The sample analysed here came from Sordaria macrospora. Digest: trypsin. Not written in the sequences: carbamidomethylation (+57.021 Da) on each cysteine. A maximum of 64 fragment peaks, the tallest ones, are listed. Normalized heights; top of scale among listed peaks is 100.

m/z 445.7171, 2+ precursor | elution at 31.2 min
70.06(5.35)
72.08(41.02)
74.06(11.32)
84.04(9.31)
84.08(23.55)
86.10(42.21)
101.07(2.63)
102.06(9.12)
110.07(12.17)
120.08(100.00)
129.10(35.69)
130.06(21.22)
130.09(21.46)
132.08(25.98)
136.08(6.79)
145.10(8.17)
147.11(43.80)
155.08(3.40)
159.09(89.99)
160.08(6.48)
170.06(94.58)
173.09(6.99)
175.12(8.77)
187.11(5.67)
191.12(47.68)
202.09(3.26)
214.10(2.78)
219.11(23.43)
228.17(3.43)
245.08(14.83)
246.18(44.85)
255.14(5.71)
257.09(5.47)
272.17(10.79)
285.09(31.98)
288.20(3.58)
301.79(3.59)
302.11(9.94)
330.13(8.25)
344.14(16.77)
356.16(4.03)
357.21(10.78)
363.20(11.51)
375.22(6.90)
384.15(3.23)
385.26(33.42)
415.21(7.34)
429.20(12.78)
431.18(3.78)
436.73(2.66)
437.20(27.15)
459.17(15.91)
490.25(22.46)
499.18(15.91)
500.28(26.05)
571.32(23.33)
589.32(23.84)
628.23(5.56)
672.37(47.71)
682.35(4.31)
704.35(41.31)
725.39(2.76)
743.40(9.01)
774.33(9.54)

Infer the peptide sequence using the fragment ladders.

Taking the precursor at m/z 445.7171 with its charge of 2+, we get a neutral mass of 889.420 Da.

For the y series, read from the C-terminus and start from water plus a proton (19.018):
y1 147.11: +128.09 = K
y2 246.18: +99.07 = V
y3 375.22: +129.04 = E
y4 490.25: +115.03 = D
y5 589.32: +99.07 = V
y6 704.35: +115.03 = D
MH+ minus the last y ion: 186.08 = W

The spectrum matches WDVDEVK, whose calculated mass is 889.418 Da.

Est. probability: 99%
Peak assignments:
72.08 Imm-V
84.04 Imm-E-H2O
84.08 Imm-K-NH3
102.06 Imm-E
129.10 y1-H2O
130.09 y1-NH3
147.11 y1
159.09 Imm-W
228.17 y2-H2O
246.18 y2
302.11 b2
330.13 internal DVD
344.14 internal VDE
357.21 y3-H2O
375.22 y3
437.20 parent-NH3(2+)
459.17 internal DVDE
490.25 y4
589.32 y5
704.35 y6